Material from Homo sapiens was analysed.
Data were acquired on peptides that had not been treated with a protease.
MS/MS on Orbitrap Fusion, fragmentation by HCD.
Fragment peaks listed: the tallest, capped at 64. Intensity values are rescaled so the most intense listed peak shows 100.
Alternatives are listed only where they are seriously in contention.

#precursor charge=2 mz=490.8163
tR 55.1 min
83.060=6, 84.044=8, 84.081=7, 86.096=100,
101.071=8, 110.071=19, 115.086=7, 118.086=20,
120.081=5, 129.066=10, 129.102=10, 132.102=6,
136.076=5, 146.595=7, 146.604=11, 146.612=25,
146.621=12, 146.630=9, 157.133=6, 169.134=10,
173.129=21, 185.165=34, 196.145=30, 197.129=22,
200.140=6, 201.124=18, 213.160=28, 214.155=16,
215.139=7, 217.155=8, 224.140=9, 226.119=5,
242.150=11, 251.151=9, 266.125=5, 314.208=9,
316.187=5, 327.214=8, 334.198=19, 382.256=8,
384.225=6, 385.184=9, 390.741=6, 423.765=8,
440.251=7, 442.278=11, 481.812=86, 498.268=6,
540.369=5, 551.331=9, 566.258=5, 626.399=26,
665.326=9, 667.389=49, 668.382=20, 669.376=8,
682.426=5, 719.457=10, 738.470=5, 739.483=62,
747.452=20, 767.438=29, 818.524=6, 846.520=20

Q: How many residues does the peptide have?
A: 9 residues.

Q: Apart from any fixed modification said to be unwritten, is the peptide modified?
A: No, none to report.

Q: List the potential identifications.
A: {"QIIGRPVVV": "confident"}

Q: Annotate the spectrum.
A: immonium Q-NH3 (84.044), immonium L/I (86.096), a1 (101.071), y1 (118.086), int(PV-CO) (169.134), int(PV) (197.129), a2 (214.155), y2 (217.155), b2-H2O (224.140), b2 (242.150), int(IGR) (327.214), b8-NH3²⁺ (423.765), parent-H2O²⁺ (481.812), b5-NH3 (551.331), y6 (626.399), y7 (739.483), b7-NH3 (747.452), b8-NH3 (846.520)

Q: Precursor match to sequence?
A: Calculated m/z: 490.8162; error: +0.2 ppm.

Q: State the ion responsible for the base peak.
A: The peak at m/z 86.096 is immonium L/I: the immonium ion of leucine or isoleucine.

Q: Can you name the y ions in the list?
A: y1, y2, y6 and y7.